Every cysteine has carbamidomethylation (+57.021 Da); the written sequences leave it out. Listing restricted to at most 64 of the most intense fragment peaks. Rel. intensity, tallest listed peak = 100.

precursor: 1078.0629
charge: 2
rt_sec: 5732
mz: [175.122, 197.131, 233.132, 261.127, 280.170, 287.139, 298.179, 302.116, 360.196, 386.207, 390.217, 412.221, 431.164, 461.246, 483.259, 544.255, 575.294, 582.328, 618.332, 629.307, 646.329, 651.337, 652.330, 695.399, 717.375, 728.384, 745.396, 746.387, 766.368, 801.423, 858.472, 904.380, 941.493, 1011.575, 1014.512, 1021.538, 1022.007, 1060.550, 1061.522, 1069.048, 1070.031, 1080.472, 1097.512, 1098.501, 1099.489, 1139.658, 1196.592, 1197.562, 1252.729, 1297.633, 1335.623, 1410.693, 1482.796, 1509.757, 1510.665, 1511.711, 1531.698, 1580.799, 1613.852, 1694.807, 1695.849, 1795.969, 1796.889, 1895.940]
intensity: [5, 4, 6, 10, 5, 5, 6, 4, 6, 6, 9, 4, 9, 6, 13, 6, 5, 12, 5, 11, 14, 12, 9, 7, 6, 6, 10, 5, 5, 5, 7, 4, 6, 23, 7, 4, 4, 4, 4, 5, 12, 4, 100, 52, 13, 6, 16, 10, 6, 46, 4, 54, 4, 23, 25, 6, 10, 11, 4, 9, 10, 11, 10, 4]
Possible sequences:
- YPVTNAVITVPAYFNDSQR	99%
Chemical formula: C98H147N25O30; Mass error: +17.0 ppm; Explained intensity: 58%; Bonds covered: 12 of 18; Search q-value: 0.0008; Source protein: Heat shock 70 kDa protein 1A (HSPA1A, P0DMV8); Residues: 137-155; Measured neutral mass: 2154.111 Da; Order not fixed by the main ion series: Y1-P2, P11-Y13, F14-D16, S17-Q18
Ion assignments:
y9	1097.512
y12	1410.693
y11	1297.633
y13	1509.757
y10	1196.592
b6	646.329
int PVTNA	483.259
int PVTNAV	582.328
y14	1580.799
b6-NH3	629.307
b7	745.396
b2	261.127
y3	390.217
b8	858.472
int VTNA	386.207
b3	360.196
a2	233.132
int PVT	298.179
b4	461.246
b7-NH3	728.384
int TNA	287.139
a6	618.332
b5	575.294
y13-H2O²⁺	746.387
prec-H2O²⁺	1069.048
y6	766.368
y1	175.122
int PVT-H2O	280.170
int PVTN	412.221
int PV	197.131
y9-NH3	1080.472

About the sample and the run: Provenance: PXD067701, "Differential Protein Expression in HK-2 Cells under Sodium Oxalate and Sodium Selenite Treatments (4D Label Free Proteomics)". Sample species: Homo sapiens. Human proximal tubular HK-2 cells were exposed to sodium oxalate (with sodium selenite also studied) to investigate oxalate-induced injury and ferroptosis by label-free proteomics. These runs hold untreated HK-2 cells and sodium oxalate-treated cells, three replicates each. Recorded for this sample: strain: HK-2; material: cells; treatment: sodium oxalate. Peptides were produced with trypsin as the protease. The instrument in this experiment was Q Exactive; ions were fragmented by HCD.